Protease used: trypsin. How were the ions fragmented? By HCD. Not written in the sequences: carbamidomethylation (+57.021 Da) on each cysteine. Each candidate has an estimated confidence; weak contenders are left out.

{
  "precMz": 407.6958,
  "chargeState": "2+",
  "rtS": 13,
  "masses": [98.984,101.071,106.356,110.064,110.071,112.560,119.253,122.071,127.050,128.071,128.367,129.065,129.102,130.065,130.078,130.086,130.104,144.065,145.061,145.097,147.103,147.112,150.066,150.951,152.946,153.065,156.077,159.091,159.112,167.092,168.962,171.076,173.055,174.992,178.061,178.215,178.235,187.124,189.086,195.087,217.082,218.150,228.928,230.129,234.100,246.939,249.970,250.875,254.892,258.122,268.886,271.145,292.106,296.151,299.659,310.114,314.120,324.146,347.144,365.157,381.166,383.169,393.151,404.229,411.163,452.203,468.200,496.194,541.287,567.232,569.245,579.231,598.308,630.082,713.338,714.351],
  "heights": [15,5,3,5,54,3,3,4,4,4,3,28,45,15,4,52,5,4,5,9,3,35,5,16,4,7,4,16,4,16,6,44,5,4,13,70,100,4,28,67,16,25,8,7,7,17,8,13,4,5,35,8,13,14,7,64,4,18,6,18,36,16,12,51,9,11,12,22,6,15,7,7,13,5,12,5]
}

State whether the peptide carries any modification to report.
No, none.

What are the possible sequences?
TDGHWAK (99%)

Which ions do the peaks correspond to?
- 147.112: y1 +K
- 218.150: y2 +A
- 404.229: y3 +W
- 541.287: y4 +H
- 271.145: y4++
- 598.308: y5 +G
- 299.659: y5++
- 713.338: y6 +D
- 217.082: b2 +TD
- 411.163: b4 +GH
- 129.102: y1-H2O
- 130.086: y1-NH3
- 393.151: b4-H2O
- 579.231: b5-H2O
- 189.086: a2
- 383.169: a4
- 310.114: int DGH
- 381.166: int GHW
- 452.203: int GHWA
- 496.194: int DGHW
- 110.071: imm. H
- 159.091: imm. W

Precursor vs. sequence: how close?
With a calculated m/z of 407.6958, the error comes to +0.1 ppm.

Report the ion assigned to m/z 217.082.
mz=217.082; ion=b2; description=the first 2 residues (TD), charge 1+

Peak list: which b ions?
b2 and b4.